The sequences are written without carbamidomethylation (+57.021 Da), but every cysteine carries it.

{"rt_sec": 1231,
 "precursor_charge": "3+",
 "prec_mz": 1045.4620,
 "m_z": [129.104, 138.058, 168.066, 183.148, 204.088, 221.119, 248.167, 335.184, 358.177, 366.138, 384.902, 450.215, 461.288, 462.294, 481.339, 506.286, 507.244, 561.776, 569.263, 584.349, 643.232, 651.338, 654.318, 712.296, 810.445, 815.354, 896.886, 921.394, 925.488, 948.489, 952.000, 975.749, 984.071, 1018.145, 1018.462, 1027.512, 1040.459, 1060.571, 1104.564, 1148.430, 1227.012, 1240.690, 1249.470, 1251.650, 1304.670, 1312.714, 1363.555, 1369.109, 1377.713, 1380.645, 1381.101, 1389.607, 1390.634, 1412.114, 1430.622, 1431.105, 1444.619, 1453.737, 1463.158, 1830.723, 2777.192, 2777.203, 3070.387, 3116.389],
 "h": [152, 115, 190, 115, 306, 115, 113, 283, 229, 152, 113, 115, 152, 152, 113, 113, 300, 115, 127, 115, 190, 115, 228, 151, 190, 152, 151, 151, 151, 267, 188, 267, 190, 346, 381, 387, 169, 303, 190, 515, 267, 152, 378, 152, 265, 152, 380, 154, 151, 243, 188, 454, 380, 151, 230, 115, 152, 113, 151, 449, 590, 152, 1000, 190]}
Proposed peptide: LPM[Oxidation]PNLKDELHHSGWNTCSSCFGDSTK (90%)
Formula: C132H200N38O45S3; Theoretical neutral mass: 3133.3692 Da; Precursor error: -1.6 ppm; Matched intensity: 23%; Bonds covered: 10 of 26; Taxon: Homo sapiens
Annotated peaks: 183.148 a(2)+, 358.177 b(3)+, 450.215 y(4)+, 507.244 y(5)+, 654.318 y(6)+, 810.445 b(7)+, 925.488 b(8)+, 1148.430 y(10)+, 1227.012 y(21)++, 1249.470 y(11)+, 1304.670 b(11)+, 1830.723 y(16)+, 2777.203 y(24)+

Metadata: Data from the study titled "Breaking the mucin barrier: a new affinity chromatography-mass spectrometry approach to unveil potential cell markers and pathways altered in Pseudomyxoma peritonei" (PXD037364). Organisms in this study: Homo sapiens and Trypanosoma cruzi cruzi. Protease used: trypsin. Analysis was carried out on TripleTOF 6600.